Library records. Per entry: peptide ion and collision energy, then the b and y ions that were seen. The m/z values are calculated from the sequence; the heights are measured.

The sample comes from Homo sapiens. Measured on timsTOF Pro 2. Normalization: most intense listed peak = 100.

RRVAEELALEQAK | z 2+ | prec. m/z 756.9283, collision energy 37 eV
475.251 / 81 (y4); 483.315 / 91 (b4); 612.358 / 52 (b5); 741.400 / 75 (b6); 772.456 / 67 (y7); 854.484 / 71 (b7); 925.521 / 58 (b8); 1030.542 / 100 (y9);
1038.605 / 9 (b9); 1101.579 / 53 (y10); 1167.648 / 57 (b10)

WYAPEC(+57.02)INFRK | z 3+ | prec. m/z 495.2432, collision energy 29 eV
350.150 / 46 (b2); 419.224 / 44 (y6++); 421.187 / 22 (b3); 450.282 / 31 (y3); 483.745 / 44 (y7++); 518.240 / 30 (b4); 532.271 / 83 (y8++); 564.325 / 100 (y4);
567.790 / 33 (y9++); 647.282 / 25 (b5); 649.322 / 49 (y10++); 677.409 / 40 (y5); 837.440 / 68 (y6); 966.483 / 28 (y7); 1063.535 / 34 (y8)

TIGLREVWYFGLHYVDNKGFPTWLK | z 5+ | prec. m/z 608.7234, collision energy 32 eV
260.197 / 35 (y2); 488.784 / 85 (y8++); 541.346 / 55 (b5); 545.806 / 91 (y9++); 644.377 / 60 (y5); 652.854 / 21 (y11++); 670.388 / 76 (b6); 718.390 / 7 (b12++);
769.457 / 43 (b7); 791.445 / 44 (y6); 848.466 / 66 (y7); 868.451 / 72 (b14++); 887.967 / 82 (y15++); 955.536 / 33 (b8); 961.502 / 83 (y16++); 976.561 / 59 (y8);
1043.033 / 100 (y17++); 1205.631 / 52 (y10)

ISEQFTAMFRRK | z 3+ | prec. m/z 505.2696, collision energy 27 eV
201.123 / 24 (b2); 303.214 / 15 (y2); 369.216 / 13 (y5++); 404.734 / 15 (y6++); 455.258 / 17 (y7++); 459.315 / 15 (y3); 528.792 / 15 (y8++); 592.821 / 32 (y9++);
657.343 / 77 (y10++); 700.859 / 100 (y11++); 706.341 / 13 (b6); 808.461 / 15 (y6); 909.509 / 8 (y7); 1056.577 / 1 (y8)

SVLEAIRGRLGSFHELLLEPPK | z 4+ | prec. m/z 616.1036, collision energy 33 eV
244.166 / 32 (y2); 300.192 / 32 (b3); 341.218 / 100 (y3); 470.261 / 25 (y4); 491.793 / 33 (b9++); 538.311 / 35 (y9++); 576.846 / 26 (b11++); 583.345 / 42 (y5);
611.845 / 6 (y10++); 620.362 / 71 (b12++); 693.896 / 40 (b13++); 696.429 / 29 (y6); 762.426 / 24 (b14++); 769.457 / 15 (b7); 809.513 / 23 (y7); 826.947 / 23 (b15++);
846.975 / 31 (y15++); 883.489 / 28 (b16++); 938.556 / 31 (y8); 940.031 / 19 (b17++); 996.573 / 34 (b18++); 1061.094 / 27 (b19++)